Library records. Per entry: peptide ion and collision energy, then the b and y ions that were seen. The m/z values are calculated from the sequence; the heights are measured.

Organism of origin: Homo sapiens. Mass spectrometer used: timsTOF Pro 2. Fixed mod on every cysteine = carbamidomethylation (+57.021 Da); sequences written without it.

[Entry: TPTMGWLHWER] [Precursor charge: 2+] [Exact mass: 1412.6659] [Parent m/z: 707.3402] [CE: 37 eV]
# Peak m/z,Relative intensity,ion
431.196,1000,b4
490.241,265,y3
627.300,233,y4
674.297,265,b6
740.384,288,y5
787.381,307,b7
924.440,294,b8
926.463,346,y6
983.485,680,y7
1110.519,307,b9
1114.525,596,y8
1215.573,201,y9
1312.625,207,y10
$$$$

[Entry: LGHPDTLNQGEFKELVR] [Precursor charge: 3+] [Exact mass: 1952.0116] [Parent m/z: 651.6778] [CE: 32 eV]
# Peak m/z,Relative intensity,ion
308.172,713,b3
516.314,498,y4
655.312,852,b12++
717.391,679,y12++
734.383,464,b7
774.904,593,y13++
791.477,306,y6
823.431,1000,y14++
848.426,479,b8
920.471,493,y16++
976.485,364,b9
977.541,368,y8
1219.643,431,y10
$$$$

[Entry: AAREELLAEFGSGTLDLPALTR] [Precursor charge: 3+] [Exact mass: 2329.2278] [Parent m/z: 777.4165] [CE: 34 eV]
# Peak m/z,Relative intensity,ion
279.174,965,y5++
389.251,826,y3
427.740,630,b8++
428.225,500,b4
492.261,104,b9++
557.341,861,y5
572.322,430,y11++
594.306,748,b11++
600.833,504,y12++
637.822,665,b12++
666.333,535,b13++
670.352,300,b6
670.425,756,y6
716.857,783,b14++
738.888,557,y14++
773.399,496,b15++
783.436,439,b7
785.452,744,y7
830.912,439,b16++
854.473,400,b8
887.455,422,b17++
898.536,678,y8
983.516,265,b9
999.583,396,y9
1056.605,526,y10
1130.584,1000,b10
1143.637,283,y11
1200.658,469,y12
1347.727,435,y13
1432.707,274,b14
1476.769,235,y14
$$$$

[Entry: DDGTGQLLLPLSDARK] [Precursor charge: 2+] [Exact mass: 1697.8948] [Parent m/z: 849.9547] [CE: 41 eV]
# Peak m/z,Relative intensity,ion
288.083,518,b3
389.130,612,b4
446.152,358,b5
489.278,542,y4
574.210,512,b6
576.310,498,y5
687.294,562,b7
689.394,821,y6
786.447,916,y7
800.378,1000,b8
899.531,473,y8
913.463,498,b9
1012.615,826,y9
1125.699,856,y10
1210.631,353,b12
1253.758,279,y11
1310.779,259,y12
$$$$

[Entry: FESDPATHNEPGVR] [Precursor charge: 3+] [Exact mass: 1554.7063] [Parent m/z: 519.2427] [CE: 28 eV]
# Peak m/z,Relative intensity,ion
277.118,830,b2
428.262,710,y4
455.230,849,y8++
539.275,1000,y10++
596.789,887,y11++
640.305,755,y12++
671.347,465,y6
704.826,465,y13++
808.406,415,y7
909.454,654,y8
980.491,415,y9
1077.544,799,y10
$$$$

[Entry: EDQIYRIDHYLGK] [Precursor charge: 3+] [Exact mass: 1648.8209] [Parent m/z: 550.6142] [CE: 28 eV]
# Peak m/z,Relative intensity,ion
317.218,390,y3
373.135,224,b3
480.282,158,y4
501.280,633,y8++
582.812,537,y9++
617.341,541,y5
639.354,556,y10++
667.312,884,b10++
703.383,1000,y11++
732.367,309,y6
760.896,579,y12++
1503.723,201,b12
$$$$

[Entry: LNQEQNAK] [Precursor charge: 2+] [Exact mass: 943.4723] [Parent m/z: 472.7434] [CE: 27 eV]
# Peak m/z,Relative intensity,ion
356.193,229,b3
460.251,445,y4
589.294,345,y5
717.353,1000,y6
727.337,611,b6
831.396,243,y7
$$$$

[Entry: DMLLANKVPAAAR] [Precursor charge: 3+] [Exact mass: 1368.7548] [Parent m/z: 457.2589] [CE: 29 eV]
# Peak m/z,Relative intensity,ion
243.145,528,y5++
247.075,236,b2
360.159,450,b3
388.230,328,y4
413.748,377,y8++
473.243,192,b4
485.283,1000,y5
505.809,382,y10++
527.292,271,b10++
544.280,339,b5
562.351,233,y11++
584.352,675,y6
658.323,258,b6
712.446,266,y7
786.418,301,b7
826.489,279,y8
885.486,214,b8
897.526,160,y9
$$$$

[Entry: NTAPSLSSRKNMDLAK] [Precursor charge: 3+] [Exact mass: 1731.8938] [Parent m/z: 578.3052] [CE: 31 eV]
# Peak m/z,Relative intensity,ion
287.135,886,b3
331.234,839,y3
723.890,647,y13++
758.368,554,b8
759.409,1000,y14++
$$$$

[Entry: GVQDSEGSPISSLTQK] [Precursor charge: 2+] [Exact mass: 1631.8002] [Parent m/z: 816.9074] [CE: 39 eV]
# Peak m/z,Relative intensity,ion
487.215,641,b5
489.303,157,y4
663.367,1000,y6
673.279,516,b7
760.311,405,b8
960.536,556,y9
970.448,869,b10
1017.557,634,y10
$$$$

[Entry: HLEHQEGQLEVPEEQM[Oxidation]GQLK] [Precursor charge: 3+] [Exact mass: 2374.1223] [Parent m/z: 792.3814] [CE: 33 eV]
# Peak m/z,Relative intensity,ion
387.680,572,b6++
480.220,383,b8++
536.762,360,b9++
538.258,1000,y9++
601.283,523,b10++
650.818,674,b11++
652.314,337,y11++
720.371,201,y6
1058.474,284,b18++
1075.509,693,y9
1174.577,409,y10
1300.628,549,b11
$$$$